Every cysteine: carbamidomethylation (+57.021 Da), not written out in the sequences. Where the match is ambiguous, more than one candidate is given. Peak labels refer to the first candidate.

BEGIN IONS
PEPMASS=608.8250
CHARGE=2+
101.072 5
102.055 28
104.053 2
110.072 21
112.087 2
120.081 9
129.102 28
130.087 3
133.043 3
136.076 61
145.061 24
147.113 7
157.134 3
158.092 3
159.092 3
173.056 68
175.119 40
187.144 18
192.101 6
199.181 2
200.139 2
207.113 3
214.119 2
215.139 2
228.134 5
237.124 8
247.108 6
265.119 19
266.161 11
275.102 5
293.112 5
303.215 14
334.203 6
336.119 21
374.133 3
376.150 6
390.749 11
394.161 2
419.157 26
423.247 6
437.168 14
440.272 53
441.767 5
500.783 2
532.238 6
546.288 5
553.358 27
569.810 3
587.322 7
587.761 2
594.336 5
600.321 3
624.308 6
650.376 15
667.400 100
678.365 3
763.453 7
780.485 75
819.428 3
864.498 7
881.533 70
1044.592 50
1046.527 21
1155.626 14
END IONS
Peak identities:
ion	m/z
y1 +R	175.12
y2 +K	303.22
y3 +H	440.27
y4 +I	553.36
y5 +N	667.40
y5^2	334.20
y6 +I	780.49
y6^2	390.75
y7 +T	881.53
y8 +Y	1044.59
b1 +(carb)-E	173.06
b2 +Y	336.12
b3 +T	437.17
y1-NH3	158.09
y3-NH3	423.25
y5-NH3	650.38
y6-NH3	763.45
y7-NH3	864.50
b3-H2O	419.16
b4-H2O	532.24
a1	145.06
int TI-CO	187.14
int IN-CO	200.14
int TI	215.14
int IN	228.13
int YT-CO	237.12
int YT-H2O	247.11
int YT	265.12
int HK	266.16
Imm-E	102.06
Imm-H	110.07
Imm-R-NH3	112.09
Imm-Y	136.08
Top hit: (carb)-EYTINIHKR (high, 90%)
Mods: carbamylation on the N-terminus | Monoisotopic mass: 1215.6360 Da | Mass error: -0.5 ppm | Bonds covered: 8 of 8 | Protein: Large ribosomal subunit protein eL31 (RPL31, P62899) | Location: 24-32 | Protein's organism: Homo sapiens | Observed mass: 1215.635 Da | Order not fixed by the main ion series: none

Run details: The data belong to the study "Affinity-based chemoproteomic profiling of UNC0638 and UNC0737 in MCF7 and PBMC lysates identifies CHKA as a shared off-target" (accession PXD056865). Derived from Homo sapiens. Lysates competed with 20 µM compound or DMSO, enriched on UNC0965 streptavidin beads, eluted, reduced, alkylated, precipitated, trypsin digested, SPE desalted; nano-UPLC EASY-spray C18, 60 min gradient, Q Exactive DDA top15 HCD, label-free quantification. The sample: strain: MCF7; material: whole cell lysate; extract: affinity pull-down on immobilised UNC0965 (biotinylated UNC0638). Proteins were digested with trypsin. The spectra were recorded on Q Exactive. These are deconvoluted peaks, so an ion of higher charge, the precursor included, can appear at its 1+ m/z.